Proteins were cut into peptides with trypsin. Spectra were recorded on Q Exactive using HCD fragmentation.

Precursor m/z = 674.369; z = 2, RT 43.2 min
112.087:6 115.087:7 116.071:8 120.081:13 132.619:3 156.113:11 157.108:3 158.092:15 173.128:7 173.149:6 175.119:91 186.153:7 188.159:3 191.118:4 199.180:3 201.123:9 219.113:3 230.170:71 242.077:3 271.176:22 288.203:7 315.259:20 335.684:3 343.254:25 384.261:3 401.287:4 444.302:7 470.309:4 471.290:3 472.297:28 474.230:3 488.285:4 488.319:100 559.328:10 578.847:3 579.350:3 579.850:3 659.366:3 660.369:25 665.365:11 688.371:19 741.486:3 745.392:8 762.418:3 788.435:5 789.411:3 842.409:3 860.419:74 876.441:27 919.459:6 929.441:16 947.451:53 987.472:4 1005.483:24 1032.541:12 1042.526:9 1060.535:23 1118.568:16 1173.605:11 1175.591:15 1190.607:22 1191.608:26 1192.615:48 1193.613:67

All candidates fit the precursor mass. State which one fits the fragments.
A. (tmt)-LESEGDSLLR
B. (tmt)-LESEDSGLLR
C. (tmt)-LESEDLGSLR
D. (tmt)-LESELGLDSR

Option A. Matched b and y ions stand at 16 for A, 14 for B, 12 for C and 10 for D.

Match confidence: secure
Assigned peaks: 112.087 imm. R-NH3, 157.108 y1-H2O+, 158.092 y1-NH3+, 173.128 internal SL-CO, 175.119 y1+, 201.123 internal SL, 230.170 whole tag, 271.176 y2-NH3+, 288.203 y2+, 315.259 a1+, 343.254 b1+, 384.261 y3-NH3+, 401.287 y3+, 444.302 a2+, 470.309 y4-H2O+, 471.290 y4-NH3+, 472.297 b2+, 488.319 y4+, 559.328 b3+, 660.369 y6+, 665.365 precursor-H2O++, 688.371 b4+, 745.392 b5+, 789.411 y7+, 842.409 b6-H2O+, 860.419 b6+, 876.441 y8+, 919.459 a7+, 929.441 b7-H2O+, 947.451 b7+, 987.472 y9-H2O+, 1005.483 y9+, 1032.541 a8+, 1042.526 b8-H2O+, 1060.535 b8+